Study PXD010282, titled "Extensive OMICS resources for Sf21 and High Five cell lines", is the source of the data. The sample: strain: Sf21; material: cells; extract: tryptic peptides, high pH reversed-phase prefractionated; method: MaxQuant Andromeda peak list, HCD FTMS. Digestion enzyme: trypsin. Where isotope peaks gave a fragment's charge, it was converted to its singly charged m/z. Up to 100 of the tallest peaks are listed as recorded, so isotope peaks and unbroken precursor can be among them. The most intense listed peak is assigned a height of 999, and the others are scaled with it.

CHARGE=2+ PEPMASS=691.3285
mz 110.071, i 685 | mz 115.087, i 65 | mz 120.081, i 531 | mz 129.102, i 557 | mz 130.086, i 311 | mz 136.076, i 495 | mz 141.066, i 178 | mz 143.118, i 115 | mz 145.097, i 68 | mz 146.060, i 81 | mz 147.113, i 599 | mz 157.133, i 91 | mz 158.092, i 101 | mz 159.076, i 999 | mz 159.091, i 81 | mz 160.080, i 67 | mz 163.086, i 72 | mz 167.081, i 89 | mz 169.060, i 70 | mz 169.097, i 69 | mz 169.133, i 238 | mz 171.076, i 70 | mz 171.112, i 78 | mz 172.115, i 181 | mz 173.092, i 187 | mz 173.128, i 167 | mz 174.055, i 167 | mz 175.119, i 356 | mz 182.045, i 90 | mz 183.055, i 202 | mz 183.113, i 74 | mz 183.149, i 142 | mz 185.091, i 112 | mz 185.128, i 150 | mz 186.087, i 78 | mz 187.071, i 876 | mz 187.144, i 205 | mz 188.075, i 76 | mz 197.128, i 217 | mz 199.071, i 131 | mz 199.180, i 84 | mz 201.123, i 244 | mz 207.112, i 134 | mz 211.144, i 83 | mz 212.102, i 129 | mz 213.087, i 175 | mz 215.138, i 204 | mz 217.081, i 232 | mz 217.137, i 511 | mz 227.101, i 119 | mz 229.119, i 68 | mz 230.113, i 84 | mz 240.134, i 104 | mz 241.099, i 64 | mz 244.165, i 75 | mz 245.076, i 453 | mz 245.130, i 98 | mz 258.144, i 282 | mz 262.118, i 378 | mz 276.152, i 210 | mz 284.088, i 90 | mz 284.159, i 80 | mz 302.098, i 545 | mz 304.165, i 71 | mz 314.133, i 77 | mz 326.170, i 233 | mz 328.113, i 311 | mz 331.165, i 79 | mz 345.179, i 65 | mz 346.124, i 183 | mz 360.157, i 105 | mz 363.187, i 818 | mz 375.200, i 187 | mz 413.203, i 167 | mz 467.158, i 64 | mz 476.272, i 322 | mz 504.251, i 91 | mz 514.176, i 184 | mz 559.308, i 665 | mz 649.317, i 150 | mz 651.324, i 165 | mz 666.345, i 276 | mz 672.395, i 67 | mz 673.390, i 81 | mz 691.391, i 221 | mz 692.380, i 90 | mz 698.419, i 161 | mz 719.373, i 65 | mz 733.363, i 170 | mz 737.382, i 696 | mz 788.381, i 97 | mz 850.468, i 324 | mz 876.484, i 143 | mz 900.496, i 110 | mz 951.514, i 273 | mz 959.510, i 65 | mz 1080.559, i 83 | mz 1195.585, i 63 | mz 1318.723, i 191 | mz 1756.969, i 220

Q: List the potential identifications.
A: DADETIAW[Trp->Kynurenin]ISEK, probable, 90%

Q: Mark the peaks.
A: 159.076 (a2), 187.071 (b2), 363.187 (y3), 737.382 (y6), 147.113 (y1), 129.102 (y1-H2O), 302.098 (b3), 850.468 (y7), 476.272 (y4), 328.113 (internal DET-H2O), 130.086 (y1-NH3), 258.144 (y2-H2O), 666.345 (y5), 951.514 (y8), 276.152 (y2), 375.200 (internal IAW[Trp->Kynurenin]), 514.176 (b5-H2O), 346.124 (internal DET), 649.317 (y5-NH3), 284.088 (b3-H2O), 1080.559 (y9), 159.091 (immonium W), 188.075 (b2 isotope), 169.060 (b2-H2O), 160.080 (a2 isotope), 345.179 (y3-H2O), 719.373 (y6-H2O), 1195.585 (y10)

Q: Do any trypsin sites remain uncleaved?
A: The peptide contains none.

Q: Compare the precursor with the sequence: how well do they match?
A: The m/z calculates to 691.3277, so the error is +1.1 ppm.

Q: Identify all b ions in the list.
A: b2 and b3.

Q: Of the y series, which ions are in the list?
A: y1, y2, y3, y4, y5, y6, y7, y8, y9 and y10.